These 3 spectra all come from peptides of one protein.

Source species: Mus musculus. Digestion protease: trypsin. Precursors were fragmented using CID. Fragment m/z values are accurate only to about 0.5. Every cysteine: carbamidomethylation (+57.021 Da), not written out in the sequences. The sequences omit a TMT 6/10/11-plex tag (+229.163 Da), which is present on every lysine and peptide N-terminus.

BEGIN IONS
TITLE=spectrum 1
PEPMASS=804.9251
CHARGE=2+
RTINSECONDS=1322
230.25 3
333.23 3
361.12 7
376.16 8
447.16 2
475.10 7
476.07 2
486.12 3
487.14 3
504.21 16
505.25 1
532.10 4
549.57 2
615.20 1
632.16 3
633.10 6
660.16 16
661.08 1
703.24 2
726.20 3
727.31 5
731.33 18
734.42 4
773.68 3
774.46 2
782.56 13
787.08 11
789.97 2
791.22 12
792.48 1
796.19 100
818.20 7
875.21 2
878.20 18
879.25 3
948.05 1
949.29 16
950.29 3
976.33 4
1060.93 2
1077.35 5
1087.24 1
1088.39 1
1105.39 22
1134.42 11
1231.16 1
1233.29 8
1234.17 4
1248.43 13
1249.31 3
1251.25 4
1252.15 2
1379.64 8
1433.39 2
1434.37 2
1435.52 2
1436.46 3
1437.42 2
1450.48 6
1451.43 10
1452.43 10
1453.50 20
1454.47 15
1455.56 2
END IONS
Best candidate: MNGQASGTEQK - high
Identified fragments: {"796.19": "precursor-H2O++", "1105.39": "b9", "878.20": "y6", "731.33": "b5", "504.21": "y2", "660.16": "b4", "949.29": "y7", "1248.43": "y10", "791.22": "y5", "1134.42": "y9", "376.16": "y1", "1233.29": "b10", "818.20": "b6", "475.10": "b2", "361.12": "b1", "633.10": "y3", "976.33": "b8", "532.10": "b3", "1234.17": "b10 isotope", "734.42": "y4", "487.14": "y2-NH3", "486.12": "y2-H2O", "879.25": "y6 isotope", "950.29": "y7 isotope", "1249.31": "y10 isotope", "632.16": "a4", "703.24": "a5", "875.21": "b7", "476.07": "b2 isotope", "505.25": "y2 isotope", "661.08": "b4 isotope", "615.20": "y3-H2O"}

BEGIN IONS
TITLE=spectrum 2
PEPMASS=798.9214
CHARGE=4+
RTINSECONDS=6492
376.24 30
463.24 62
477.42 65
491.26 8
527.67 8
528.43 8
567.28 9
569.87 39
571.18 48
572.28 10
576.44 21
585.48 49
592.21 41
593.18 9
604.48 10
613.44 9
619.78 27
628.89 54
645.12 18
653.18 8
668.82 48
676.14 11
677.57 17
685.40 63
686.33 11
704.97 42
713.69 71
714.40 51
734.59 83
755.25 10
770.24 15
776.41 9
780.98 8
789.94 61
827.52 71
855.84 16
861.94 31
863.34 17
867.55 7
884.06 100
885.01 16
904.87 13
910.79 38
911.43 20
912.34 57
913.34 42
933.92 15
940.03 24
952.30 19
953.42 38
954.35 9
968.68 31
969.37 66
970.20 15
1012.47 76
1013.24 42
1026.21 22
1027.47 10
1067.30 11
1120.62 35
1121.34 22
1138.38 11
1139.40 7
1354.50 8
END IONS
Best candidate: MPIPELDLSELEGLGLSDTPTYESK - high
Identified fragments: {"884.06": "b14++", "1012.47": "b17++", "827.52": "b13++", "969.37": "b16++", "477.42": "y6++", "685.40": "y10++", "463.24": "y2", "789.94": "b12-H2O++ or y13-H2O++", "912.34": "b15++", "628.89": "y9++", "585.48": "y8++", "571.18": "b3", "592.21": "y3", "953.42": "y6", "1120.62": "b19++", "376.24": "y1", "863.34": "y14++", "770.24": "y12++", "1138.38": "b8", "755.25": "y4", "572.28": "b3 isotope", "954.35": "y6 isotope", "593.18": "y3 isotope", "613.44": "b9++", "1354.50": "b10", "527.67": "y7++", "1139.40": "b8 isotope"}

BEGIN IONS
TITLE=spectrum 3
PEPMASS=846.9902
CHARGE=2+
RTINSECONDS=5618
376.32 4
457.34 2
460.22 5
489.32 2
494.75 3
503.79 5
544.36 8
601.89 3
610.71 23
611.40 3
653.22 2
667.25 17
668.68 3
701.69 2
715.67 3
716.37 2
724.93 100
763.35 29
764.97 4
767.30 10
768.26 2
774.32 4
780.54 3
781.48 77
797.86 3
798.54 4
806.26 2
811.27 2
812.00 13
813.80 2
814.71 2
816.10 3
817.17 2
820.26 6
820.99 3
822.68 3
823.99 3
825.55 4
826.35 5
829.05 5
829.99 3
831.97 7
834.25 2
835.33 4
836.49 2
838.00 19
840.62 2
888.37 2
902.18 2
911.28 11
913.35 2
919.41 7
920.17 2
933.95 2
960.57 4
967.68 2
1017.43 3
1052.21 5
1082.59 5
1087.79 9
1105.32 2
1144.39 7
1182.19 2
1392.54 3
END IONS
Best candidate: APIASIHSVDLDLL - high
Identified fragments: {"724.93": "b12++", "781.48": "b13++", "610.71": "b10++", "838.00": "precursor-H2O++", "667.25": "b11++", "911.28": "y8", "919.41": "b7", "774.32": "y7", "1392.54": "y13"}

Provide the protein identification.
Protein AF1q (Mllt11, P97783).

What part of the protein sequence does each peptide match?
MPIPELDLSELEGLGLSDTPTYESK (17-41), MNGQASGTEQK (49-59), APIASIHSVDLDLL (77-90).

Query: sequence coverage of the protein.
The covered part amounts to 50 of 90 residues (56%).